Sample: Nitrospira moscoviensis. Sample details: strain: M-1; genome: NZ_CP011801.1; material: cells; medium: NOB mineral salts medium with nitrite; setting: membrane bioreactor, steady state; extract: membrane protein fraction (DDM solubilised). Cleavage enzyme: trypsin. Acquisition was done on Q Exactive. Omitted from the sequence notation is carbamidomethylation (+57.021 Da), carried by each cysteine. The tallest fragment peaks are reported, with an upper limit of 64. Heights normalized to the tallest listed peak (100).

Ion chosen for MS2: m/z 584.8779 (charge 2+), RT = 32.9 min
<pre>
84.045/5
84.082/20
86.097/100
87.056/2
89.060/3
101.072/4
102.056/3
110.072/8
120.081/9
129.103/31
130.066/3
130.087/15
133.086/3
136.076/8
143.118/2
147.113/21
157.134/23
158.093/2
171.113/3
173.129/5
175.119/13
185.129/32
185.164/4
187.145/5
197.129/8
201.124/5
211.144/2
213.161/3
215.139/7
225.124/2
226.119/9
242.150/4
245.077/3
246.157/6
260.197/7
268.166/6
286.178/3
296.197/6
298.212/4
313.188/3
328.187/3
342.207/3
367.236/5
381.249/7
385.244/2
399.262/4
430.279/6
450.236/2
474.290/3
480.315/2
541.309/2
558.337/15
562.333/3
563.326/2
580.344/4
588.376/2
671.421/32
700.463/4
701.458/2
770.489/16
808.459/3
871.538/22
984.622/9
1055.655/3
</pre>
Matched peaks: y1 +R 175.119, y2 +A 246.157, y4 +AL 430.279, y5 +Q 558.337, y6 +L 671.421, y7 +V 770.489, y8 +T 871.538, y9 +L 984.622, y10 +A 1055.655, b2 +LA 185.129, b3 +L 298.212, b4 +T 399.262, y1-NH3 158.093, y5-NH3 541.309, b4-H2O 381.249, b5-H2O 480.315, a2 157.134, TV-CO internal 173.129, VL-CO internal 185.164, LT-CO internal 187.145, LT-H2O internal 197.129, TV internal 201.124, VL internal 213.161, LT internal 215.139, LQ internal 242.150, ALT-H2O internal 268.166, ALT internal 286.178, LQA internal 313.188, ALTV internal 385.244, Q-NH3 immonium 84.045, L/I immonium 86.097, Q immonium 101.072
Proposed peptide: LALTVLQALAR
Confidence: almost certain
Close rivals: none
Mods: none; Chemical formula: C53H97N15O14; Mass error: +6.2 ppm; Explained intensity: 65%; Bond coverage: 9 of 10; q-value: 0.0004; Taxon: Nitrospira moscoviensis; Observed mass: 1167.741 Da; Order not fixed by the main ion series: A8-L9